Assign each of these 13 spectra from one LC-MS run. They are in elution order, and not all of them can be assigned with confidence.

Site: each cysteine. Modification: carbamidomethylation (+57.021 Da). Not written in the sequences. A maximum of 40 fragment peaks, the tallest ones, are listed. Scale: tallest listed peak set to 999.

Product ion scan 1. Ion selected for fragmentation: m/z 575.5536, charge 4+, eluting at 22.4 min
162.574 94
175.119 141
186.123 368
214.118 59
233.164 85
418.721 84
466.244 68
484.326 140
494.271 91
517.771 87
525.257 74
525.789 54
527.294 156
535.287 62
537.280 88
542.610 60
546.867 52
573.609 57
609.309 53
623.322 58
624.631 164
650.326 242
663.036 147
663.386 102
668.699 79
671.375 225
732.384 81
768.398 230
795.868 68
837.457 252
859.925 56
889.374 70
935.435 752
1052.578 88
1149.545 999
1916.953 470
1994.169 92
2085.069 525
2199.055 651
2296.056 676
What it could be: no peptide assigned

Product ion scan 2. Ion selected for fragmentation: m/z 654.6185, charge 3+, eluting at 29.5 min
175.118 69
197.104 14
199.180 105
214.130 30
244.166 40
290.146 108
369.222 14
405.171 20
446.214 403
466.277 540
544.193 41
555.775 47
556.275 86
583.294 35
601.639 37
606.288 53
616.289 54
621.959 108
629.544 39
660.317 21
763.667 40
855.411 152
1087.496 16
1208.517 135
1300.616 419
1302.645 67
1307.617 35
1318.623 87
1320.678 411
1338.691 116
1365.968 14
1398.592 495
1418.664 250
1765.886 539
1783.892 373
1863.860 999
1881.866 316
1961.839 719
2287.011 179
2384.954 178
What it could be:
  GRYS[Phospho]PPYQSRGS[Phospho]PPPR 0.75
  GRYS[Phospho]PPYQS[Phospho]RGSPPPR 0.10
Same sequence; the site is what is uncertain.
Peak assignments (top candidate): 175.118 is y1 +R; 369.222 is y3 +PP; 466.277 is y4 +P; 1418.664 is y12; 214.130 is b2 +GR; 544.193 is b4 +YS[Phospho]; 1320.678 is y12-98; 197.104 is b2-17; 446.214 is b4-98; 1398.592 is b12-98; 621.959 is parent-98^3; 1961.839 is parent

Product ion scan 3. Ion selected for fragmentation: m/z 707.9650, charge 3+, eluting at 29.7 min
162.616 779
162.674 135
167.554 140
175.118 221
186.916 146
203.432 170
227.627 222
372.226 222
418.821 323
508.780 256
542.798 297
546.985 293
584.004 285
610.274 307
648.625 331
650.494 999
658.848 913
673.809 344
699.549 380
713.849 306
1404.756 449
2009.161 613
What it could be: unassigned

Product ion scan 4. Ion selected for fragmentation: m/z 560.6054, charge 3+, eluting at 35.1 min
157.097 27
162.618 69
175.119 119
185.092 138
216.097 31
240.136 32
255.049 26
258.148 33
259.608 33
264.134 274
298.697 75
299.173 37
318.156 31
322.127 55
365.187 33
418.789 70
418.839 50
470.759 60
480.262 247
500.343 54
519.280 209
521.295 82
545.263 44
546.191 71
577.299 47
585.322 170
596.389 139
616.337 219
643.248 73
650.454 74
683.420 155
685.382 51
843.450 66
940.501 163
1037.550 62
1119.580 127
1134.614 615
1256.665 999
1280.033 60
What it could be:
  SPS[Phospho]PPPPPCSPPVKR 0.90
  S[Phospho]PSPPPPPCSPPVKR 0.10
Same sequence; the site is what is uncertain.
Monoisotopic mass: 1678.7902 Da
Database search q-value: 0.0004
Residues whose order the peaks leave open: S1-P2, S3-P4, P11-K14
Peak assignments (top candidate): 175.119 is y1 +R; 596.389 is y5; 298.697 is y5^2; 683.420 is y6 +S; 843.450 is y7 +C; 940.501 is y8 +P; 470.759 is y8^2; 1037.550 is y9 +P; 519.280 is y9^2; 1134.614 is y10 +P; 616.337 is y11^2 +P; 185.092 is b2 +SP; 546.191 is b5 +S[Phospho]PP; 643.248 is b6 +P; 157.097 is a2

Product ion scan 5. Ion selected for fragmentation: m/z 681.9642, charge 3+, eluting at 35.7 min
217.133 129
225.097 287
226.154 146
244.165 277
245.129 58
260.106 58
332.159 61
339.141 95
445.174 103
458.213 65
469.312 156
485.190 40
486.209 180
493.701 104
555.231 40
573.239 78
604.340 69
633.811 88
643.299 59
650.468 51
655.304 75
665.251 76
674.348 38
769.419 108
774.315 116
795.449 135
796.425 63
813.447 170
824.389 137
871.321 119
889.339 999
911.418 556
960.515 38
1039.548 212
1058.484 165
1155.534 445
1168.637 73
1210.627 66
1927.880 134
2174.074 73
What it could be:
  SHNFSSNDPFSSTS[Phospho]PKPK 0.85
  SHNFSSNDPFSST[Phospho]SPKPK 0.05
Same sequence; the site is what is uncertain.
Monoisotopic mass: 2042.8735 Da
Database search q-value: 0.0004
Source protein: Epidermal growth factor receptor substrate 15-like 1 isoform X1 (LOC113064836, A0A6P6M5S7)
Residues whose order the peaks leave open: S1-H2, S6-N7, S12-S14, P15-K16, P17-K18
Peak assignments (top candidate): 244.165 is y2 +PK; 469.312 is y4 +PK; 824.389 is y7 +STS[Phospho]; 911.418 is y8 +S; 1058.484 is y9 +F; 1155.534 is y10 +P; 225.097 is b2 +SH; 339.141 is b3 +N; 486.209 is b4 +F; 573.239 is b5 +S; 774.315 is b7 +SN; 889.339 is b8 +D; 445.174 is b8^2; 493.701 is b9^2 +P; 226.154 is y2-18; 813.447 is y8-98; 960.515 is y9-98; 555.231 is b5-18; 485.190 is b9-17^2; 458.213 is a4; 217.133 is internal PF-28; 245.129 is internal PF; 332.159 is internal PFS

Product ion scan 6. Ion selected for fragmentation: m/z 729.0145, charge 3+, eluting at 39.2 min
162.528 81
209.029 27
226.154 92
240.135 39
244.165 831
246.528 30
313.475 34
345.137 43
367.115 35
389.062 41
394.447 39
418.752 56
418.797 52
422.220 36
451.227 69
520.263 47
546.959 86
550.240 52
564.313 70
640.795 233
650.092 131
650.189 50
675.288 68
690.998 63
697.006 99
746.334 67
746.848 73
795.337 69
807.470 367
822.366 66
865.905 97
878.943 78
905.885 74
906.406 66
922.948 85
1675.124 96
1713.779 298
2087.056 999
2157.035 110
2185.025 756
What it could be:
  SDKTQDANHTLS[Phospho]PGGPAAIPK 0.85
  SDKTQDANHT[Phospho]LSPGGPAAIPK 0.05
Same sequence; the site is what is uncertain.
Monoisotopic mass: 2184.0212 Da
Residues whose order the peaks leave open: S1-D6, N8-S12, P13-G15, P16-I19, P20-K21
Peak assignments (top candidate): 244.165 is y2 +PK; 807.470 is y9; 675.288 is b6; 746.334 is b7 +A; 795.337 is b15^2; 226.154 is y2-18; 878.943 is y18-98^2; 640.795 is b12-98^2; 865.905 is b18-98^2; 905.885 is b18-18^2; 2185.025 is parent; 240.135 is internal PAA; 345.137 is internal TQD; 451.227 is internal PGGPAA

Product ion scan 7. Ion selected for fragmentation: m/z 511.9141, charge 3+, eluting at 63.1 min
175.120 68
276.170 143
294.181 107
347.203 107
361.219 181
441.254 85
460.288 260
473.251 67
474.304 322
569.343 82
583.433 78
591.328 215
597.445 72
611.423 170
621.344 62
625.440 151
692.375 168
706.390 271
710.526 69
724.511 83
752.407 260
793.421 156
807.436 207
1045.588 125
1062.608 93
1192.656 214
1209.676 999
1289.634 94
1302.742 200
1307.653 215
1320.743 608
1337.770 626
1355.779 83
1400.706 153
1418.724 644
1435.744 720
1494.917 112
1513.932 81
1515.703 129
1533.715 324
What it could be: no peptide assigned
Seems to contain ions of: KLKGAILTTMLVSR, 3+, precursor 510.98. Ions: 175.120 is y1; 361.219 is y3; 474.304 is y4; 611.423 is b6; 706.390 is y6; 724.511 is b7; 807.436 is y7

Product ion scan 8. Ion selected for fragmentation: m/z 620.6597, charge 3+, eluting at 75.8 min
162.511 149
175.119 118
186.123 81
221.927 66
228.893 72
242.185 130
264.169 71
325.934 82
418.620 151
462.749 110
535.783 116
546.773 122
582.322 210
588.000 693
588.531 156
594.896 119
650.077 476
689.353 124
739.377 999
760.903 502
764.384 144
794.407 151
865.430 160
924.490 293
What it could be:
  KLSVS[Phospho]EIVGKGTYGVSR 0.35
  KLS[Phospho]VSEIVGKGTYGVSR 0.35
Same sequence; the site is what is uncertain.
Peak assignments (top candidate): 175.119 is y1 +R; 739.377 is y7; 924.490 is y9 +GK; 462.749 is y9^2; 242.185 is b2 +KL; 760.903 is y15-98^2; 588.000 is parent-98^3; 186.123 is internal GK

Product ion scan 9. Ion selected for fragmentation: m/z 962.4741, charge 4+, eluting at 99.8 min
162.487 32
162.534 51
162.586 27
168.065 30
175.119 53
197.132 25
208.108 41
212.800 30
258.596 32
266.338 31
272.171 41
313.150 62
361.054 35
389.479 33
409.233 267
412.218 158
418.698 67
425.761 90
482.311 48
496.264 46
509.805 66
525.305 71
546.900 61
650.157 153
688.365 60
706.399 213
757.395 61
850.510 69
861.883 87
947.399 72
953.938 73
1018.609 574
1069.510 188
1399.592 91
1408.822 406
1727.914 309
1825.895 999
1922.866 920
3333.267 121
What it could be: unidentified

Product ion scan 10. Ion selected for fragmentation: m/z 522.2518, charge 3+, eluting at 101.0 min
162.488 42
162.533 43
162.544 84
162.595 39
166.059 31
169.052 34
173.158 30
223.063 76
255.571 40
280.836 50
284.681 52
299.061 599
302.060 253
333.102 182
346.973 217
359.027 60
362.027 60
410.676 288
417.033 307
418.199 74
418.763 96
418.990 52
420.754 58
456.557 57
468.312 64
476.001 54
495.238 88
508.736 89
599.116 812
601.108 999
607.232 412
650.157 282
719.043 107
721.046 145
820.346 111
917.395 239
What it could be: unidentified

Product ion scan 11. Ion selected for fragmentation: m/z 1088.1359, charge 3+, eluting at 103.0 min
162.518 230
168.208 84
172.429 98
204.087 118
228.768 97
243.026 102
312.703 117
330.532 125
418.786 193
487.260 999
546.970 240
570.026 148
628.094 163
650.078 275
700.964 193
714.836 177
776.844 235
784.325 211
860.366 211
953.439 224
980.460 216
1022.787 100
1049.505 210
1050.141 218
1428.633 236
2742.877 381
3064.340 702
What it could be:
  VTINDAAHMPHDYSTT[Phospho]PGGTLFSTT[Phospho]PGGTR 0.20
  VTINDAAHMPHDYSTT[Phospho]PGGTLFS[Phospho]TTPGGTR 0.10
Same sequence; the site is what is uncertain.
Peak assignments (top candidate): 487.260 is y5; 1428.633 is y14; 714.836 is y14^2; 953.439 is b9; 776.844 is b14^2

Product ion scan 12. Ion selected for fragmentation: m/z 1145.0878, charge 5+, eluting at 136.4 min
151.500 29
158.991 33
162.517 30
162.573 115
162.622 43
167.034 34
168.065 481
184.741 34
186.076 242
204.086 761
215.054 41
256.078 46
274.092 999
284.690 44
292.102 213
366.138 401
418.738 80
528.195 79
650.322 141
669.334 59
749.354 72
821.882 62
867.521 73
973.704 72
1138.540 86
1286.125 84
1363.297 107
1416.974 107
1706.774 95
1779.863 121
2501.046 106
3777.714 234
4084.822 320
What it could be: no peptide assigned

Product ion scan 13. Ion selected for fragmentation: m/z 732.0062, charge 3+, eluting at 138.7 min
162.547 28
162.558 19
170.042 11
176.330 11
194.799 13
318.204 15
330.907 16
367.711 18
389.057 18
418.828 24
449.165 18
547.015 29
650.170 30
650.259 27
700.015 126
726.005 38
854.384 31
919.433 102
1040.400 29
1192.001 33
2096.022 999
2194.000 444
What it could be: no reliable match

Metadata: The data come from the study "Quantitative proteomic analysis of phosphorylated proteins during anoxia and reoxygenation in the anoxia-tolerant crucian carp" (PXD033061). Taxonomy: Carassius carassius. Conditions of this sample: material: brain; extract: phosphopeptides (TiO2 enrichment). Digested with trypsin. Analysis was carried out on Q Exactive.